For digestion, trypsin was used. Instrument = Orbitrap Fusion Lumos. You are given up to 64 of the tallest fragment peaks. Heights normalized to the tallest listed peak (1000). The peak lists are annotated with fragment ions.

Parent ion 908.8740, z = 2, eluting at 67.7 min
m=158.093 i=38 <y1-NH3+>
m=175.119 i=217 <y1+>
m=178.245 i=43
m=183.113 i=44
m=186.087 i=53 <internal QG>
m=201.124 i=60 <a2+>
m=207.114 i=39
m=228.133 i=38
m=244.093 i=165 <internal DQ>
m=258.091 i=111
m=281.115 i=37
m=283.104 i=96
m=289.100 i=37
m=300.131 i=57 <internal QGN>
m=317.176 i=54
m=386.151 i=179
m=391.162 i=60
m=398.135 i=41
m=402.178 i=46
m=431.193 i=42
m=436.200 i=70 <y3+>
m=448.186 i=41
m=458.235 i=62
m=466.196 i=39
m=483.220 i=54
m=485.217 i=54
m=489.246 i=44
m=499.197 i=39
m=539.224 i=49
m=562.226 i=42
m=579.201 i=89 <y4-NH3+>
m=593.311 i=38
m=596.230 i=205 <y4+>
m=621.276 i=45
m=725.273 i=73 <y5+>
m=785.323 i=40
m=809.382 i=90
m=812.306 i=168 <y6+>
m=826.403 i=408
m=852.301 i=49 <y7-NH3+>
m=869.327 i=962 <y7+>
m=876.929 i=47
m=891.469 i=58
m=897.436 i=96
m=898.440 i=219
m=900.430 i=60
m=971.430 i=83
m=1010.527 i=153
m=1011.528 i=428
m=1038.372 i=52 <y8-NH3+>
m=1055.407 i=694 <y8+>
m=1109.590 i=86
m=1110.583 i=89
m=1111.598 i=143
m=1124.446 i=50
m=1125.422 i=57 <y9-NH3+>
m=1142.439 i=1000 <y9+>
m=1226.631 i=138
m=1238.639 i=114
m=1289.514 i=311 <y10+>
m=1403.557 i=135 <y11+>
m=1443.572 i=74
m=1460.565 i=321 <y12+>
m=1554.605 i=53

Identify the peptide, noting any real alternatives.
LDQGNFSWGSEC[Carbamidomethyl]C[Carbamidomethyl]TR (confident)
Apparently also in the isolation window: FGDPC[Carbamidomethyl]QVLAPGIC[Carbamidomethyl]HSR (2+), giving y7+ 826.403, y8+ 897.436, y9+ 1010.527, y10+ 1109.590